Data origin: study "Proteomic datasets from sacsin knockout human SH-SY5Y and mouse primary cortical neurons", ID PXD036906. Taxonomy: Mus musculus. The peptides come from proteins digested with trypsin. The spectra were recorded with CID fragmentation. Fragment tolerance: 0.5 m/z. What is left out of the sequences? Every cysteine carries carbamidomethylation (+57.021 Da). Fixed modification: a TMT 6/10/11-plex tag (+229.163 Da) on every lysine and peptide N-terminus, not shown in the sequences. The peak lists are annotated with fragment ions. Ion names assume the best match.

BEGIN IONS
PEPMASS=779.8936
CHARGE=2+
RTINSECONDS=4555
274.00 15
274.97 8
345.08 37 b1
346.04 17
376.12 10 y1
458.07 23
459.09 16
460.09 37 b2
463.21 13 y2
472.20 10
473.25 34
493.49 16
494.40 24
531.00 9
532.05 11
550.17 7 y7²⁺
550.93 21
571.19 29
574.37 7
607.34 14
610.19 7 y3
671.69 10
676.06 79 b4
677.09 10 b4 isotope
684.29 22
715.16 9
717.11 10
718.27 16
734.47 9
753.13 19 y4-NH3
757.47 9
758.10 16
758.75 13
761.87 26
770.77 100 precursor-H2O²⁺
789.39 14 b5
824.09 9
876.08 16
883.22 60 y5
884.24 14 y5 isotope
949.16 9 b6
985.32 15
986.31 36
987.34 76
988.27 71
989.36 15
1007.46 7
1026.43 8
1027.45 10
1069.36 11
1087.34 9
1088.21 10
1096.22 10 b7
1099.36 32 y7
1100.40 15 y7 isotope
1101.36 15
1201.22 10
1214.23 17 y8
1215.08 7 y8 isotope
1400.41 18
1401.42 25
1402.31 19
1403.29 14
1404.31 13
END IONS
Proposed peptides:
1. DDTDICFSK (confident, 99%)
Theoretical neutral mass: 1557.7751 Da
Explained intensity: 38%
Backbone bonds with an ion: 7 of 8
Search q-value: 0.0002
Organism: Mus musculus
Residues the ladder does not order: T3-D4